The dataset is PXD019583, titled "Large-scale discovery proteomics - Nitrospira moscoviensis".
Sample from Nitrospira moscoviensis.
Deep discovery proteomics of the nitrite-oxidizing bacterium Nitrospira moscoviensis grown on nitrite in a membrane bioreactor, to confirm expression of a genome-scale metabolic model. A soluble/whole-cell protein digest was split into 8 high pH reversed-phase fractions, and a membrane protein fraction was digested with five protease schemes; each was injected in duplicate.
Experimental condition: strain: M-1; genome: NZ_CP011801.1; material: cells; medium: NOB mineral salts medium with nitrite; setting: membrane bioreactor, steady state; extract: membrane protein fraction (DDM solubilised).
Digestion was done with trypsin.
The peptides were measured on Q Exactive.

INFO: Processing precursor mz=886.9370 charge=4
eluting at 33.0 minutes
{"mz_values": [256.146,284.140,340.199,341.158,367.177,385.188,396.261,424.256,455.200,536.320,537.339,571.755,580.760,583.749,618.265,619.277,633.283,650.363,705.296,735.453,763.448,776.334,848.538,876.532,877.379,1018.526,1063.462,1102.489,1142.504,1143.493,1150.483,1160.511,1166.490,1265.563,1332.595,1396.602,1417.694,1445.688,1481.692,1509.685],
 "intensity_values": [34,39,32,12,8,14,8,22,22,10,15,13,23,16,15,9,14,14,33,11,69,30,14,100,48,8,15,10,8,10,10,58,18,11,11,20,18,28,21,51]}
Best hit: GADNVRM(ox)QYDVMIPGGKPVGGLIPWTASYNQGH (prob. 90%)
Chemical formula: C156H238N44O47S2; Matched intensity: 73%; Protein match: Uncharacterized protein (NITMOv2_4475, A0A0K2GIZ3); Residues: 186-218; Protein's organism: Nitrospira moscoviensis; Neutral mass: 3543.719 Da; Order taken from the database: G1-D10, P14-I23, Q31-H33
Assigned peaks:
256.146,internal-PW-CO
284.140,internal-PW
340.199,internal-PGGK
341.158,y3
367.177,internal-PWT-H2O
385.188,internal-PWT
424.256,internal-PVGGL
455.200,y4
536.320,internal-PGGKPV
537.339,internal-PVGGLI
571.755,y10-H2O++
580.760,y10++
583.749,b10++
618.265,y5
633.283,b11++
705.296,y6
776.334,y7
877.379,y8
1018.526,y20++
1063.462,y9
1102.489,b10-CH4SO
1142.504,y10-H2O
1143.493,y10-NH3
1160.511,y10
1166.490,b10
1265.563,b11
1332.595,b12-CH4SO
1396.602,b12
1445.688,b13-CH4SO
1481.692,a13
1509.685,b13